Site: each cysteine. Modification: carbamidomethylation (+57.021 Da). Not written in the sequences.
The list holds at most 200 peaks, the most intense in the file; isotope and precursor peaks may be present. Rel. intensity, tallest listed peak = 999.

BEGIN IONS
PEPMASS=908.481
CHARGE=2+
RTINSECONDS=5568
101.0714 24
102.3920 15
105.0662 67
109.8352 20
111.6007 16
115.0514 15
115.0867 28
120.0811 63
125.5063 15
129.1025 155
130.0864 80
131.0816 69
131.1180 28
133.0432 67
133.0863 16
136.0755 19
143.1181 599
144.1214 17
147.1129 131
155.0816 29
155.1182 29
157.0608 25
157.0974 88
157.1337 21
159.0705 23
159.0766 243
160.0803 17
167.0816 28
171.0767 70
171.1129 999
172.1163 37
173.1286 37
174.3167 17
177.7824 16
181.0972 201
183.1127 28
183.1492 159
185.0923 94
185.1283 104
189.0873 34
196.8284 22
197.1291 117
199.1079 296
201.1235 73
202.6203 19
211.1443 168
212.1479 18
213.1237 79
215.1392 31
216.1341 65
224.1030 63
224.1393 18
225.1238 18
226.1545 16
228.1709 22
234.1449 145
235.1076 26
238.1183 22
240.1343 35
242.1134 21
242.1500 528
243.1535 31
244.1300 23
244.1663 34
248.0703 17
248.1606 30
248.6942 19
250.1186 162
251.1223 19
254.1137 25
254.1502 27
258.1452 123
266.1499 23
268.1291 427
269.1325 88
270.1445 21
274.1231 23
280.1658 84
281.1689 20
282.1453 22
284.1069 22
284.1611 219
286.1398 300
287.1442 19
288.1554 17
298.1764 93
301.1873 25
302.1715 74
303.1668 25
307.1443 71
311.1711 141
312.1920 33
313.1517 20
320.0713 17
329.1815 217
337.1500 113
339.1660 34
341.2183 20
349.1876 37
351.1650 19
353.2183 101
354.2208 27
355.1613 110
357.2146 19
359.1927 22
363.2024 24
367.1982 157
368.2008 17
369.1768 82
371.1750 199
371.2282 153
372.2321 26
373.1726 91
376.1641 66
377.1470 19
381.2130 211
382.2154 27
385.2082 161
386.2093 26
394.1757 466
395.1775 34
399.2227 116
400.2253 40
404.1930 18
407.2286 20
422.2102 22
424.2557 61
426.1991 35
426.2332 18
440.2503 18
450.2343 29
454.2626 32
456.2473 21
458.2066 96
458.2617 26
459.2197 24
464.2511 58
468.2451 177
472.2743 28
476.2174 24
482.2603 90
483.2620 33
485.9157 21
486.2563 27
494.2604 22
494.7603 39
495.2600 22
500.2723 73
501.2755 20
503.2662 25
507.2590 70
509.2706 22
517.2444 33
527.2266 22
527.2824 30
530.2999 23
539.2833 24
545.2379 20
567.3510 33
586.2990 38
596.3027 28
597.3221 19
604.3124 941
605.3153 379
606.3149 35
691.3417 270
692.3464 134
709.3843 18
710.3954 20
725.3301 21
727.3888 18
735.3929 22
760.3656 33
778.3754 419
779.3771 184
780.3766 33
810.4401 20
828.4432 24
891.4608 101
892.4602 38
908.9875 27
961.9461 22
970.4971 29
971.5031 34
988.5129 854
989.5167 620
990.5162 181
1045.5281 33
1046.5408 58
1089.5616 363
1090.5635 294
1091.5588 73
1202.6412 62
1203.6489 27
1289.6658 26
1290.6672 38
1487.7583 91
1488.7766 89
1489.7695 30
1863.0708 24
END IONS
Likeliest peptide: GLASPTSITPISSPLCSK - 0.99
Mods: only the fixed ones; Monoisotopic mass: 1814.9448 Da; Explained intensity: 78%; Cleavages seen: 16 of 17; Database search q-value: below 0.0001; Source protein: Supervillin (Svil, Q8K4L3); Residues: 1178-1195; Species: Mus musculus; Residues whose order the peaks leave open: G1-L2
Annotation: y1-18 129.1025, y1-17 130.0864, int(AS-28) 131.0816, immonium C(cam) 133.0432, a2 143.1181, a2+i 144.1214, y1 147.1129, int(SP-28) 157.0974, int(LA-28) 157.1337, int(AS) 159.0766, int(AS)+i 160.0803, int(SP-18) 167.0816, int(TS-18) 171.0767, b2 171.1129, b2+i 172.1163, int(SI-28) 173.1286, int(PT-18) 181.0972, int(SI-18) 183.1127, int(PI-28) 183.1492, int(SP) 185.0923, int(LA) 185.1283, int(TS) 189.0873, int(IT-18) 197.1291, int(PT) 199.1079, int(SI) 201.1235, int(PI) 211.1443, int(PI)+i 212.1479, int(IT) 215.1392, y2-18 216.1341, b3-18 224.1393, y2 234.1449, b3 242.1500, b3+i 243.1535, int(CS) 248.0703, int(SPT-18) 268.1291, int(SPT-18)+i 269.1325, int(ISS-18) 270.1445, int(LC) 274.1231, int(PIS-18) 280.1658, int(PIS-18)+i 281.1689, int(TSI-18) 284.1611, int(SPT) 286.1398, int(SPT)+i 287.1442, int(ISS) 288.1554, int(PIS) 298.1764, a4 301.1873, int(TSI) 302.1715, b4-18 311.1711, int(ITP) 312.1920, b4 329.1815, int(PLC) 371.1750, int(SPTS) 373.1726, y3-18 376.1641, y3-17 377.1470, int(PISS) 385.2082, int(PISS)+i 386.2093, y3 394.1757, y3+i 395.1775, int(PTSI) 399.2227, int(PTSI)+i 400.2253, b5 426.2332, int(SPLC) 458.2066, int(PISSP) 482.2603, int(PISSP)+i 483.2620, y9^2 494.7603, y9^2+i 495.2600, int(PTSIT) 500.2723, int(PTSIT)+i 501.2755, y4 507.2590, b6-18 509.2706, b6 527.2824, y5-18 586.2990, b7-18 596.3027, int(PTSITP) 597.3221, y5 604.3124, y5+i 605.3153, y5+2i 606.3149, y6 691.3417, y6+i 692.3464, b8-18 709.3843, y14-18^2 735.3929, y7-18 760.3656, y7 778.3754, y7+i 779.3771, y7+2i 780.3766, b9-18 810.4401, b9 828.4432, y8 891.4608, y8+i 892.4602, y9-18 970.4971, y9-18+i 971.5031, y9 988.5129, y9+i 989.5167, y9+2i 990.5162, y10 1089.5616, y10+i 1090.5635, y10+2i 1091.5588, y11 1202.6412, y11+i 1203.6489, y12 1289.6658, y12+i 1290.6672

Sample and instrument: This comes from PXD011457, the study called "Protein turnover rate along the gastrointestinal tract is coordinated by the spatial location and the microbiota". The sample was obtained from Mus musculus. Recorded for this sample: fraction: SAX fraction pH 11. Digestion protease: trypsin. Fragmentation was done with HCD.